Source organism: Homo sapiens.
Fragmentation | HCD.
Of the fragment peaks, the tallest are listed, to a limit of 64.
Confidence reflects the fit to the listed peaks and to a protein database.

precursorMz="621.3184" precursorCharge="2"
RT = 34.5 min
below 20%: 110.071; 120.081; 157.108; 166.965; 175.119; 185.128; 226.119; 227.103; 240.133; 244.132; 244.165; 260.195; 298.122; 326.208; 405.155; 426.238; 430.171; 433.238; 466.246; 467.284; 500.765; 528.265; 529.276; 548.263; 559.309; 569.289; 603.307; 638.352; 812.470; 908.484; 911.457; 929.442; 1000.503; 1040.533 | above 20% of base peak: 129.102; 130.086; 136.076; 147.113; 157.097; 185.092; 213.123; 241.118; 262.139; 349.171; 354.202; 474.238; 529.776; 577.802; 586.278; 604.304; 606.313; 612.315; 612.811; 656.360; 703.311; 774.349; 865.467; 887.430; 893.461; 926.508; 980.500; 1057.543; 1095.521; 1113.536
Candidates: {"SPMNRPPLSDK": 0.99}
Modified residues: none | Matched intensity: 67% | Cleavages seen: 9 of 10 | Protein: UAP56-interacting factor (FYTTD1, Q96QD9) | Residues: 118-128 | Species: Homo sapiens | Measured neutral mass: 1240.622 Da
Marked peaks: {"577.802": "y_10(2+)", "147.113": "y_1", "1095.521": "b_10", "586.278": "b_5", "349.171": "y_3", "612.811": "precursor-17(2+)", "656.360": "y_6", "893.461": "b_8", "612.315": "precursor-18(2+)", "1057.543": "y_9", "926.508": "y_8", "129.102": "y_1-18", "157.097": "a_2", "262.139": "y_2", "185.092": "b_2", "865.467": "a_8", "130.086": "y_1-17", "980.500": "b_9", "529.776": "y_9(2+) iso1", "559.309": "y_5", "569.289": "y_10-17(2+)", "529.276": "y_9(2+)", "548.263": "b_10(2+)", "298.122": "b_3-18", "638.352": "y_6-18", "812.470": "y_7", "908.484": "y_8-18", "430.171": "b_4", "244.132": "y_2-18"}